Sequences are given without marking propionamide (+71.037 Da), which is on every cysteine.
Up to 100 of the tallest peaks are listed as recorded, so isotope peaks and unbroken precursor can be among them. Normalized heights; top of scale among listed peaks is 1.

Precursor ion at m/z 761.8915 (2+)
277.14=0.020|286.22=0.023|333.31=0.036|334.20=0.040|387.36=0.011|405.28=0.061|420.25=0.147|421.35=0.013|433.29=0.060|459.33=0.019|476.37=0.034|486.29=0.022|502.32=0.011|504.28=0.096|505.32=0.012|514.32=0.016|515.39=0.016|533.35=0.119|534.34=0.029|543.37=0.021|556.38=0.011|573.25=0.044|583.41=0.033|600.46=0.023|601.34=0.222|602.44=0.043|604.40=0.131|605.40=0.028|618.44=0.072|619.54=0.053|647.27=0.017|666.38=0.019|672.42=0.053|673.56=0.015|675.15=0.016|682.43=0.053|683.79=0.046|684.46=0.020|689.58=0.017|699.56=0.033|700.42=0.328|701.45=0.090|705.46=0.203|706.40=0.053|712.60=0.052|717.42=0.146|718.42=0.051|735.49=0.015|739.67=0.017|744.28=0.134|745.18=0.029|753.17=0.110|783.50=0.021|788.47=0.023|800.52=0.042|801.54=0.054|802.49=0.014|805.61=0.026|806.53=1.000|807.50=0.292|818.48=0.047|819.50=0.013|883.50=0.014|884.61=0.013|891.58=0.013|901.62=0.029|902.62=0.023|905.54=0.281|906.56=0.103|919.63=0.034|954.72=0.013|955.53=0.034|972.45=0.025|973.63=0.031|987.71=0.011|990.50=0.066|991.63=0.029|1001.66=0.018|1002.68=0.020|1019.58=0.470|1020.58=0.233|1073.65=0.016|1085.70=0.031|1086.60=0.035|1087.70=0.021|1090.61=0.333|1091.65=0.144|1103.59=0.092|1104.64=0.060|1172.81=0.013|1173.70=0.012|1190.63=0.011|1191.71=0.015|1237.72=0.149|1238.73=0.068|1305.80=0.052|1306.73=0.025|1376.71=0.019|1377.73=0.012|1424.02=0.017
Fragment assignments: y3 +DAK 333.31 | y4 +S 420.25 | y5 +L 533.35 | y6 +A 604.40 | y7 +T 705.46 | y8 +T 806.53 | y9 +V 905.54 | y10 +N 1019.58 | y11 +A 1090.61 | y12 +F 1237.72 | y14++ +GE 712.60 | b3 +VGE 286.22 | b4 +F 433.29 | b5 +A 504.28 | b6 +N 618.44 | b7 +V 717.42 | b8 +T 818.48 | b9 +T 919.63 | b10 +A 990.50 | b11 +L 1103.59 | b12 +S 1190.63 | b13 +D 1305.80 | b14 +A 1376.71 | y8-H2O 788.47 | b5-H2O 486.29 | b6-H2O 600.46 | b6-NH3 601.34 | b7-NH3 700.42 | b8-H2O 800.52 | b8-NH3 801.54 | b9-H2O 901.62 | b10-H2O 972.45 | b10-NH3 973.63 | b11-H2O 1085.70 | b11-NH3 1086.60 | a4 405.28 | a5 476.37 | prec-H2O++ 753.17 | y4 iso1 421.35 | b5 iso1 505.32 | y5 iso1 534.34 | b6-NH3 iso1 602.44 | y6 iso1 605.40 | b7-NH3 iso1 701.45 | y7 iso1 706.40 | b7 iso1 718.42 | b8-NH3 iso1 802.49 | y8 iso1 807.50 | b8 iso1 819.50 | y9 iso1 906.56 | b10 iso1 991.63 | y10 iso1 1020.58 | b11-NH3 iso1 1087.70 | y11 iso1 1091.65 | b11 iso1 1104.64 | y12 iso1 1238.73 | b13 iso1 1306.73 | b14 iso1 1377.73
Possible sequences:
1. VGEFANVTTALSDAK [near certain]
Mods: none | Elemental formula: C66H107N17O24 | Error: +0.6 ppm | Intensity explained: 85% | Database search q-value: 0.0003

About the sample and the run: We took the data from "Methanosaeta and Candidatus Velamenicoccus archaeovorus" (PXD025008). Conditions of this sample: run type: fraction series; organism: Methanosaeta and Candidatus Velamenicoccus archaeovorus (enrichment culture); material: cells; medium: methanogenic medium with limonene as carbon source; fraction: gel slice 10. Protease: trypsin. Setup: LTQ Orbitrap Velos, CID. The fragment scans are low resolution (about ±0.5 m/z).